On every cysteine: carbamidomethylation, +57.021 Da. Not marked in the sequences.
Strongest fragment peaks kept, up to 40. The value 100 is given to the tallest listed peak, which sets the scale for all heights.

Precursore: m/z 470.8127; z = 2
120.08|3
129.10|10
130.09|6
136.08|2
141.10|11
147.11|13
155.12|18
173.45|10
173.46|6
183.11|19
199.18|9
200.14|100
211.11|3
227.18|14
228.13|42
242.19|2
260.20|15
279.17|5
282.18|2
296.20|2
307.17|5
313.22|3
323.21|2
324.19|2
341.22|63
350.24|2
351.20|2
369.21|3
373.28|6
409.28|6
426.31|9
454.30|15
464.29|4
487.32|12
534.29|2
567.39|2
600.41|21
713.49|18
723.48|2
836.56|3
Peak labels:
- y1+ +K, 147.11
- y2+ +L, 260.20
- y3+ +L, 373.28
- y4+ +N, 487.32
- y5+ +L, 600.41
- y6+ +I, 713.49
- b2+ +NI, 228.13
- b3+ +I, 341.22
- b4+ +L, 454.30
- y1-H2O+, 129.10
- y1-NH3+, 130.09
- y2-H2O+, 242.19
- b2-NH3+, 211.11
- b3-H2O+, 323.21
- b3-NH3+, 324.19
- a2+, 200.14
- a3+, 313.22
- a4+, 426.31
- II-CO internal, 199.18
- II internal, 227.18
Best match: NIILNLLK [secure]
Chemical formula: C44H81N11O11 | Intensity explained: 77% | Backbone bonds with an ion: 6 of 7 | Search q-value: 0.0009 | Measured neutral mass: 939.611 Da | Residues the ladder does not order: N1-I2

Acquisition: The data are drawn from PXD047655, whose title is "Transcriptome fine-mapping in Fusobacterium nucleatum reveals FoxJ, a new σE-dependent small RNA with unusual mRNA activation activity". The origin of the sample is Fusobacterium nucleatum subsp. nucleatum ATCC 23726. Sample conditions: strain: ATCC 23726; material: cells; genome: NZ_CP028109.1. Peptides were produced with trypsin as the protease. Run on Orbitrap Fusion, fragmented with HCD.